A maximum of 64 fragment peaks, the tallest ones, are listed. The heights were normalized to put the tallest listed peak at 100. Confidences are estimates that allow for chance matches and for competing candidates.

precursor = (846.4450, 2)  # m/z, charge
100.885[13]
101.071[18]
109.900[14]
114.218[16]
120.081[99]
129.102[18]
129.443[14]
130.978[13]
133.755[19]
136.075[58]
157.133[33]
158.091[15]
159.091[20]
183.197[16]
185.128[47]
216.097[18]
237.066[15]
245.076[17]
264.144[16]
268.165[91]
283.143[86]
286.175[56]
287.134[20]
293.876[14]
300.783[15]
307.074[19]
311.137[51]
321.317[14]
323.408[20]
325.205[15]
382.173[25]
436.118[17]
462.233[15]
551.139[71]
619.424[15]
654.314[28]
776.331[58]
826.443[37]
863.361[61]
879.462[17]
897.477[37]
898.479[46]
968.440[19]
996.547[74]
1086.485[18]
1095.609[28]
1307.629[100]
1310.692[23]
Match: FYASQVVAGTNFFIK
Confidence in the match: 0.90
PTMs: none | Theoretical neutral mass: 1690.8719 Da | Precursor mass error: +2.1 ppm | From protein: Cystatin-B-like (LOC116289937, A0A6P8HAV4) | Measured neutral mass: 1690.875 Da | Order taken from the database: F1-Y2, S4-Q5, G9-K15
Peak annotations:
y7+ 826.443
y8+ 897.477
y9+ 996.547
y10+ 1095.609
y12+ 1310.692
b2+ 311.137
b3+ 382.173
y1-H2O+ 129.102
y8-H2O+ 879.462
a2+ 283.143
internal-ASQ 287.134
Imm-Q 101.071
Imm-F 120.081
Imm-Y 136.075

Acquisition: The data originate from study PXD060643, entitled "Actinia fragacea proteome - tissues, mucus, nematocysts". In terms of species, the sample is from Actinia fragacea. The proteins had been digested by trypsin. Tandem mass spectra were obtained on Q Exactive HF.